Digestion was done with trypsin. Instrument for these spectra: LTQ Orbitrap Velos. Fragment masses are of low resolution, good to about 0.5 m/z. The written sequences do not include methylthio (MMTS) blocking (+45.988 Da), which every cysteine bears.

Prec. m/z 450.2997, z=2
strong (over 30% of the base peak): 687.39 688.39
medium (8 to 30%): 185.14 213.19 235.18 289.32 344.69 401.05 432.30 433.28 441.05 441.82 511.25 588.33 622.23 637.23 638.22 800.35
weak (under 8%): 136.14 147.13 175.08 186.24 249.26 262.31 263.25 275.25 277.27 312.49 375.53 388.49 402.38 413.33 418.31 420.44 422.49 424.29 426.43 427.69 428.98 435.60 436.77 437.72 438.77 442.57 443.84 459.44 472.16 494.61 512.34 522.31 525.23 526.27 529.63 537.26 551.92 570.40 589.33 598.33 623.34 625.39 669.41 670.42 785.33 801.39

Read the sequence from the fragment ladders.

With a charge of 2+, the precursor at m/z 450.2997 amounts to 898.585 Da as a neutral molecule.

From the C-terminus, the y series, with water plus one proton (19.018) as its origin:
y1 147.13: +128.11 = K/Q
y2 275.25: +128.12 = K/Q
y4 459.44: +184.19 = a gap, perhaps A + L/I, or P + S
y5 588.33: +128.89 = E
y6 687.39: +99.06 = V
y7 800.35: +112.96 = L/I
Last y -> MH+ (whole peptide): 99.24 = V

From a start of one proton (1.007), the b ions read from the N-terminal end:
b2 213.19: +212.18 = a gap, perhaps D + P, or L/I + V
b ion 625.39: +412.20 = a gap, not read here
(MH+ - H2O) less the final b ion: 256.19 = perhaps K/Q + K/Q

Sequence with mass gaps: VLVE{184.19}(K/Q)(K/Q). Leu and Ile weigh the same, so both are written L.

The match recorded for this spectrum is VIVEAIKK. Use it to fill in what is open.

184.19: AI, 184.121 by calculation
Total: 898.585 Da calculated, 898.585 Da from the precursor.

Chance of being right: 0.99
Peak identities: 147.13 y1; 275.25 y2; 459.44 y4; 588.33 y5; 687.39 y6; 344.69 y6^2+; 800.35 y7; 401.05 y7^2+; 213.19 b2; 625.39 b6; 570.40 y5-H2O; 669.41 y6-H2O; 185.14 a2; 589.33 y5 isotope; 688.39 y6 isotope; 801.39 y7 isotope